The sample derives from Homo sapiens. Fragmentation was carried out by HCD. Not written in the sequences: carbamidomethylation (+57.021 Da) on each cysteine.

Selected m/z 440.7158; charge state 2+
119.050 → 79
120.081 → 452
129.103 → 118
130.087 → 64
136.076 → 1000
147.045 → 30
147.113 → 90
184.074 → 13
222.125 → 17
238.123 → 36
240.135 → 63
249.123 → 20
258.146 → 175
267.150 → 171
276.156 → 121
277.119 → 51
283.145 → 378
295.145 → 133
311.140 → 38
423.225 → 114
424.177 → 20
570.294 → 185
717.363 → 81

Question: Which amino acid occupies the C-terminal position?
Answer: K = lysine.

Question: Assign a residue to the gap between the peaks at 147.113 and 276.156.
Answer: For a gap of 129.043, the match is glutamate (E), with residue mass 129.043.

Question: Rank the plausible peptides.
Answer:
#1 YFFFEK (0.99)

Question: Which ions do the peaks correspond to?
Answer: 120.08 -> imm. F | 129.10 -> y1-18 | 130.09 -> y1-17 | 136.08 -> imm. Y | 147.11 -> y1 | 249.12 -> internal-FE-28 | 258.15 -> y2-18 | 267.15 -> internal-FF-28 | 276.16 -> y2 | 277.12 -> internal-FE | 283.15 -> a2 | 295.15 -> internal-FF | 311.14 -> b2 | 423.23 -> y3 | 570.29 -> y4 | 717.36 -> y5

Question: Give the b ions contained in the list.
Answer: b2.

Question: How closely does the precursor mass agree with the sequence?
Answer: Using the theoretical m/z of 440.7156, one obtains an error of +0.4 ppm.

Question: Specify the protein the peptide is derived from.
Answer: DNA repair protein XRCC4 (XRCC4, Q13426), residues 94 to 99.

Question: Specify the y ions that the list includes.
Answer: y1, y2, y3, y4 and y5.